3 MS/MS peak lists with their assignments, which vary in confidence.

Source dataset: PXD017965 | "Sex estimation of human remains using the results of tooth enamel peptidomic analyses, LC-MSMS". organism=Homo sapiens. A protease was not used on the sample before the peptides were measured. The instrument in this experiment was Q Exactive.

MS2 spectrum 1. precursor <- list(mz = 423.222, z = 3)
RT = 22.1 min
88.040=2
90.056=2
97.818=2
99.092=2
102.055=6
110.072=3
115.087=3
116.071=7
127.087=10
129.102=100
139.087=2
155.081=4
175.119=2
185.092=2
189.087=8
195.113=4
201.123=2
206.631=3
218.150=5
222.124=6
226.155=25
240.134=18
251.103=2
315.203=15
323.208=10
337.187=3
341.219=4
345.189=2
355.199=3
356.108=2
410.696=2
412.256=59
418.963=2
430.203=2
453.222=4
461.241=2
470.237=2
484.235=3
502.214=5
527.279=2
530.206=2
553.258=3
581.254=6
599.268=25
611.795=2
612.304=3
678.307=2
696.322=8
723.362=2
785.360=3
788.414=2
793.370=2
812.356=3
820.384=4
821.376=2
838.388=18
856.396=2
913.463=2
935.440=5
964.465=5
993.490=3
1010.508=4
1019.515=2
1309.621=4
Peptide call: EKPKEEDPPKA, probability 99%
Matched intensity: 46%
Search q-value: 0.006
Assigned peaks: 88.040 = immonium D | 90.056 = y1 | 102.055 = a1 | 201.123 = y2-NH3 | 206.631 = y4^2 | 218.150 = y2 | 240.134 = b2-H2O | 315.203 = y3 | 323.208 = internal-PPK | 337.187 = b3-H2O | 355.199 = b3 | 412.256 = y4 | 502.214 = internal-KEED | 527.279 = y5 | 599.268 = internal-PKEED | 696.322 = internal-PKEEDP | 723.362 = b6-H2O | 785.360 = y7 | 838.388 = b7-H2O | 856.396 = b7 | 913.463 = y8 | 935.440 = b8-H2O | 993.490 = y9-NH3 | 1010.508 = y9

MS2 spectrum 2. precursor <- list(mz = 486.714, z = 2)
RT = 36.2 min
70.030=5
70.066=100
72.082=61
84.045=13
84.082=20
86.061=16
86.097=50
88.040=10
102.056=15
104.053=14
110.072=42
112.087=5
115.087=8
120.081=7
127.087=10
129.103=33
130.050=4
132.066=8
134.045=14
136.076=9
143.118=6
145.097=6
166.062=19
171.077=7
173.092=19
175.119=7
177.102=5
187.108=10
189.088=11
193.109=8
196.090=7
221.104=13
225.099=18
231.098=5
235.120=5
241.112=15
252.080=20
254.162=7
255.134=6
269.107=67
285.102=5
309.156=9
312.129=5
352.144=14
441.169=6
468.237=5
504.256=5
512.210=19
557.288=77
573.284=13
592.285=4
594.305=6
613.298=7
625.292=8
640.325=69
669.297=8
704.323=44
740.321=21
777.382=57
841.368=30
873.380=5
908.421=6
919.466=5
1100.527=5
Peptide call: MHM[+15.9949]PRMPG, probability 80% / MHMPRM[+15.9949]PG, probability 15%
Assigned peaks under the best match: 70.066 = immonium P | 104.053 = immonium M | 110.072 = immonium H | 112.087 = immonium R-NH3 | 173.092 = y2 | 241.112 = a2 | 269.107 = b2 | 352.144 = b3-CH4SO | 557.288 = y5 | 640.325 = y6-CH4SO | 669.297 = b5 | 704.323 = y6 | 777.382 = y7-CH4SO

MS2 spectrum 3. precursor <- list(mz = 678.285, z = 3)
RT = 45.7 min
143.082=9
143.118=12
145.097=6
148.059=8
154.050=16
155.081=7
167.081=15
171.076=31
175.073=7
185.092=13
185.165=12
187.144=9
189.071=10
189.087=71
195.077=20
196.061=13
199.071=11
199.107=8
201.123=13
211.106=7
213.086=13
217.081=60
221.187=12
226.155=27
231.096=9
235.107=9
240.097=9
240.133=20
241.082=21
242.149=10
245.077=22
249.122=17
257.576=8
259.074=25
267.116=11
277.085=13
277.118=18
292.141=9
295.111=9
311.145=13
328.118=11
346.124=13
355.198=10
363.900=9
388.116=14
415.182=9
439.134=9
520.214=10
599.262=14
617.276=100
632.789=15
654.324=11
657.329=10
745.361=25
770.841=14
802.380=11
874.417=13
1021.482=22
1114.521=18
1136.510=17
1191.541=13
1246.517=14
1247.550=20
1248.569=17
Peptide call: SEEM[+15.9949]FEQDFEKPKEED, probability 99%
Matched intensity: 51%
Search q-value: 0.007
Assigned peaks: 189.087 = a2 | 199.071 = b2-H2O | 217.081 = b2 | 226.155 = internal-KP | 245.077 = y2-H2O | 249.122 = internal-FE-CO | 259.074 = internal-EM[+15.9949]-H2O | 267.116 = internal-M[+15.9949]F-CO | 277.085 = internal-EM[+15.9949] | 277.118 = internal-FE | 295.111 = internal-M[+15.9949]F | 328.118 = b3-H2O | 346.124 = b3 | 355.198 = internal-EKP | 599.262 = y5-H2O | 617.276 = y5 | 632.789 = y10^2 | 770.841 = y12^2 | 874.417 = y7 | 1021.482 = y8 | 1136.510 = y9 | 1247.550 = y10-NH3